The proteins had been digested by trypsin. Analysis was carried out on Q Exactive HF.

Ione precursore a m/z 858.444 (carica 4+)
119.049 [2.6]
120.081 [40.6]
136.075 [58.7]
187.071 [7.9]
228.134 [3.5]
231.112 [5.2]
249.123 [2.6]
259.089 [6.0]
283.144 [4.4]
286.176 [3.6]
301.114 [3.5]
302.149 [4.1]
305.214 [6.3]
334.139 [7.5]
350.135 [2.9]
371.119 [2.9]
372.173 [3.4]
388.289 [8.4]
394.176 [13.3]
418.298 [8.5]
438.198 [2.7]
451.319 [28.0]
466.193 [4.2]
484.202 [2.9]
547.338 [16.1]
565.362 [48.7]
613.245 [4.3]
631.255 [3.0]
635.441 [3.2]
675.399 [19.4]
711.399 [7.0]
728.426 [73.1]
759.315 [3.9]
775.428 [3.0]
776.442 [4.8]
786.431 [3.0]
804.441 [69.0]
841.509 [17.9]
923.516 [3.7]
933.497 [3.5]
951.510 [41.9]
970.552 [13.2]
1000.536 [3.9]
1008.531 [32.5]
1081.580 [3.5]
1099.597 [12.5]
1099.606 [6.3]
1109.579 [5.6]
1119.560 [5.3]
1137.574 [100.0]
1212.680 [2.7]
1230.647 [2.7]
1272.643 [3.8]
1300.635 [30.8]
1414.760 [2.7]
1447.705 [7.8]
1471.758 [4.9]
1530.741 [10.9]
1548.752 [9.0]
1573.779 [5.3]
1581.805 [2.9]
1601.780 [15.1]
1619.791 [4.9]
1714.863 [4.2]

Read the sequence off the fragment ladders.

The precursor sits at m/z 858.444 with charge 4+, so the neutral mass is 3429.747 Da.

y series, read from the C-terminus, starting from water plus a proton (19.018):
y1 451.319: +432.301 = K(+304.21)
y2 565.362: +114.043 = N
y3 728.426: +163.064 = Y
y4 841.509: +113.083 = L/I
y5 970.552: +129.043 = E
y6 1099.597: +129.045 = E
y7 1212.680: +113.083 = L/I
y? 1471.758: +259.078 = a stretch that the mass alone does not identify
Remainder from the last y ion to MH+: 1959.00 = a stretch that the mass alone does not identify

Beginning at a proton (1.007), read the b ions from the N-terminus:
b1 418.298: +417.291 = L/I with the terminal +304.21
b2 547.338: +129.040 = E
b3 675.399: +128.061 = Q
b4 804.441: +129.042 = E
b5 951.510: +147.069 = F
b6 1008.531: +57.021 = G
b7 1137.574: +129.043 = E
b8 1300.635: +163.061 = Y
b9 1447.705: +147.070 = F
b10 1548.752: +101.047 = T
b11 1619.791: +71.039 = A

The complement of y 1471.758 lies 340.21 from b 1619.791: a stretch that the mass alone does not identify

So far the sequence reads (tmtpro)-LEQEFGEYFTA<340.21><259.078>LEELYNK(tmtpro), with masses in place of the unread parts. Mass does not tell L from I, so L stands for either.

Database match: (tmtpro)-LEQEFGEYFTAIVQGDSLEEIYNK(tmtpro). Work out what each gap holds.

340.21: IVQ, 340.211 by calculation
259.078: GDS, 259.080 by calculation
The whole peptide comes to 3429.748 Da, against 3429.747 measured.

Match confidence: 0.99
Assignments: 120.08 (immonium F), 136.08 (immonium Y), 187.07 (int(GE)), 228.13 (int(VQ)), 231.11 (int(FT-H2O)), 249.12 (int(FT)), 286.18 (int(TAI)), 301.11 (int(QGD)), 305.21 (tag ion), 334.14 (int(EFG)), 350.14 (int(GEY)), 372.17 (int(LEE)), 418.30 (b1), 451.32 (y1), 547.34 (b2), 565.36 (y2), 675.40 (b3), 711.40 (y3-NH3), 728.43 (y3), 776.44 (a4), 786.43 (b4-H2O), 804.44 (b4), 841.51 (y4), 923.52 (a5), 933.50 (b5-H2O), 951.51 (b5), 970.55 (y5), 1008.53 (b6), 1081.58 (y6-H2O), 1099.60 (y6), 1109.58 (a7), 1119.56 (b7-H2O), 1137.57 (b7), 1212.68 (y7), 1272.64 (a8), 1300.64 (b8), 1447.71 (b9), 1471.76 (y10), 1530.74 (b10-H2O), 1548.75 (b10), 1581.81 (y11-H2O), 1601.78 (b11-H2O), 1619.79 (b11), 1714.86 (b12-H2O)